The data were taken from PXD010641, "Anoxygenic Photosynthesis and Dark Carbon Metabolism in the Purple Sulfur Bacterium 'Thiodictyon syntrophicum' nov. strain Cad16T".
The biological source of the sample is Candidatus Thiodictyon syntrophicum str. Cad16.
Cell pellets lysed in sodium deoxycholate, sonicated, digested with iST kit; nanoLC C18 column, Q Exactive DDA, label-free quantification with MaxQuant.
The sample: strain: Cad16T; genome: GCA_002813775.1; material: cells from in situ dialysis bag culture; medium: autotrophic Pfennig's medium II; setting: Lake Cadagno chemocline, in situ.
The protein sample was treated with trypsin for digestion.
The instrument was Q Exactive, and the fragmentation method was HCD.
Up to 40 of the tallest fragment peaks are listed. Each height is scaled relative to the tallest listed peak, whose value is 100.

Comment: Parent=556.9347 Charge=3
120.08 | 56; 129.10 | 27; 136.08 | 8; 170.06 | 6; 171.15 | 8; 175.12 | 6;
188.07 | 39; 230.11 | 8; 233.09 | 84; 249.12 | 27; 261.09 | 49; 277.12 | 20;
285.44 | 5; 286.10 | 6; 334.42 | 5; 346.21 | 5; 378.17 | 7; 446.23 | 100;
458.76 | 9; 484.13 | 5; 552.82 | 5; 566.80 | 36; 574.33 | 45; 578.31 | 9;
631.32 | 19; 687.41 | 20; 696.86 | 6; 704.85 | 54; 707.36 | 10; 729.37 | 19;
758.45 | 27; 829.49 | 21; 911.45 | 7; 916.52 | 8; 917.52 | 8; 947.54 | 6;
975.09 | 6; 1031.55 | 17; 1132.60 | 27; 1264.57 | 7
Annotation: {"175.12": "y1 +R", "446.23": "y4 +PSS", "574.33": "y5 +K", "687.41": "y6 +L", "758.45": "y7 +A", "829.49": "y8 +A", "916.52": "y9 +S", "458.76": "y9^2", "1031.55": "y10 +D", "1132.60": "y11 +T", "566.80": "y11^2", "631.32": "y12^2 +E", "704.85": "y13^2 +F", "261.09": "b2 +ME", "233.09": "a2", "230.11": "int. SAA", "249.12": "int. EF-CO", "277.12": "int. EF", "378.17": "int. FET", "120.08": "immonium F", "917.52": "y9 iso1"}
Possible peptides:
1) MEFETDSAALKPSSR	99%
Calculated mass: 1667.7825 Da
Precursor error: -0.1 ppm
Share of listed intensity explained: 77%
Bond coverage: 11 of 14
Protein match: OmpA-like domain-containing protein (THSYN_06965, A0A2K8U588)
Organism: Candidatus Thiodictyon